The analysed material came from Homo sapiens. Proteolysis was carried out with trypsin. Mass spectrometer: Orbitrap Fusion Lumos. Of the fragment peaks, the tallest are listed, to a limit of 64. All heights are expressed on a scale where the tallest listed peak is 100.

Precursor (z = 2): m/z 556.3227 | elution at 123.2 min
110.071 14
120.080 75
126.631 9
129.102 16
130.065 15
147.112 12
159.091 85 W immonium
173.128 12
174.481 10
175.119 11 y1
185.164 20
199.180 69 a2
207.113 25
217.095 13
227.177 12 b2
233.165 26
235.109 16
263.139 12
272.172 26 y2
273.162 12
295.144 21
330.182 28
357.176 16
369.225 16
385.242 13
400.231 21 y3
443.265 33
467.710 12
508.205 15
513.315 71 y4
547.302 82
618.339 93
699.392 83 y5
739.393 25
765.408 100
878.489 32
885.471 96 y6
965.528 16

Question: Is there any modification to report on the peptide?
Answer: None to report.

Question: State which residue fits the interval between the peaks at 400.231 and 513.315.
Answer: A difference of 113.084 is observed; it matches leucine or isoleucine (L/I), residue mass 113.084.

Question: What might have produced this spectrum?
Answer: LLWWLQPR [99%]

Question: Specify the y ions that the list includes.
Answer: y1, y2, y3, y4, y5 and y6.

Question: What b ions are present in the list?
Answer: b2.